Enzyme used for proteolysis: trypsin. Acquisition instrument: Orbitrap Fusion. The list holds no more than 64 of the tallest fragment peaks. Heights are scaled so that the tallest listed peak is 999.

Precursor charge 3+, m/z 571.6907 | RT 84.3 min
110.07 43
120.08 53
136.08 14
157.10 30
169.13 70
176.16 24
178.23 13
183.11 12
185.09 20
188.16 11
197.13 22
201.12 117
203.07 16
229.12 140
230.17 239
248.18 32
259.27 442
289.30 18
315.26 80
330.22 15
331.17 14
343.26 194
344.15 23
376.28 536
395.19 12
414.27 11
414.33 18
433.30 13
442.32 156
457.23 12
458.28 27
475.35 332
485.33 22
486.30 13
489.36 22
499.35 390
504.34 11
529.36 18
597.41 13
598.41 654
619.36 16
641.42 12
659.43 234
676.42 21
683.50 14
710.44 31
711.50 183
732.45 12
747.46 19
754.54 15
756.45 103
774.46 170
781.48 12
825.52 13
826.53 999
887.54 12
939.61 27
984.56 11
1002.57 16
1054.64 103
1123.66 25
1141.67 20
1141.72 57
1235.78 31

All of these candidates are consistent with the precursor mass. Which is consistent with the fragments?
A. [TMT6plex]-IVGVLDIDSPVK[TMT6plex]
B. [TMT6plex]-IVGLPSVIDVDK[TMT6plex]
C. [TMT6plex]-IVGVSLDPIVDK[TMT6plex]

Best fit: A
b and y ions matched in the spectrum: 16 for A, 4 for B and 5 for C.

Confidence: 99%
Annotated peaks: 376.28 (y1), 475.35 (y2), 659.43 (y4), 330.22 (y4^2), 774.46 (y5), 887.54 (y6), 1002.57 (y7), 343.26 (b1), 442.32 (b2), 499.35 (b3), 598.41 (b4), 711.50 (b5), 826.53 (b6), 939.61 (b7), 1054.64 (b8), 1141.67 (b9), 641.42 (y4-H2O), 756.45 (y5-H2O), 984.56 (y7-H2O), 1123.66 (b9-H2O), 315.26 (a1), 414.33 (a2), 683.50 (a5), 157.10 (internal VG), 169.13 (internal PV-CO), 185.09 (internal SP), 197.13 (internal PV), 201.12 (internal LD-CO), 203.07 (internal DS), 229.12 (internal LD), 344.15 (internal DID), 457.23 (internal LDID), 230.17 (cleaved tag)